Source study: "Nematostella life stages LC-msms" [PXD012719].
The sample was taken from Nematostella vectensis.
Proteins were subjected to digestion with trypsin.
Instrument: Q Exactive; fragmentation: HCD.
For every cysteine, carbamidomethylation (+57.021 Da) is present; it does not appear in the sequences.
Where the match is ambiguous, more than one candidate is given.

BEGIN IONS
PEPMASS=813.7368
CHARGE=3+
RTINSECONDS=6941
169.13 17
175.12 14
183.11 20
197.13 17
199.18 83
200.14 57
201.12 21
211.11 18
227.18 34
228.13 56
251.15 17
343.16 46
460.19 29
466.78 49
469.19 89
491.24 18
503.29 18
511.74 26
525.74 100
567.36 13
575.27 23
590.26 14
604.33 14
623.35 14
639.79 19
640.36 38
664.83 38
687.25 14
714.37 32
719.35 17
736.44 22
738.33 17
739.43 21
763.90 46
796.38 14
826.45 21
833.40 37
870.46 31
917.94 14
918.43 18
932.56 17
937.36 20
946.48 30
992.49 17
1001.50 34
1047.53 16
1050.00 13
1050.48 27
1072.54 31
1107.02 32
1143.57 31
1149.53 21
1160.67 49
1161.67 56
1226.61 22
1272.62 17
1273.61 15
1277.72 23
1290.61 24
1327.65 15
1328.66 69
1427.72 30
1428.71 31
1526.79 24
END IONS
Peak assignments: y1 175.12, y4 503.29, y7 870.46, y8 1001.50, y9 1072.54, y10 1143.57, y12 1328.66, y12 2+ 664.83, y13 1427.72, y13 2+ 714.37, y14 1526.79, y14 2+ 763.90, y18 2+ 992.49, y19 2+ 1050.00, y20 2+ 1107.02, b2 227.18, a2 199.18, int. LND 343.16, y13 iso1 1428.71
Likeliest peptide: LLNDDDQVVVGQAAMMVHQLSR (good)
Share of listed intensity explained: 35%; Backbone bonds with an ion: 12 of 21; From protein: Armadillo segment polarity protein (NEMVEDRAFT_v1g121854, A7SKL8); Residues: 145-166; Neutral mass: 2438.189 Da; Order taken from the database: D5-V8, G11-Q12, M16-H18, Q19-S21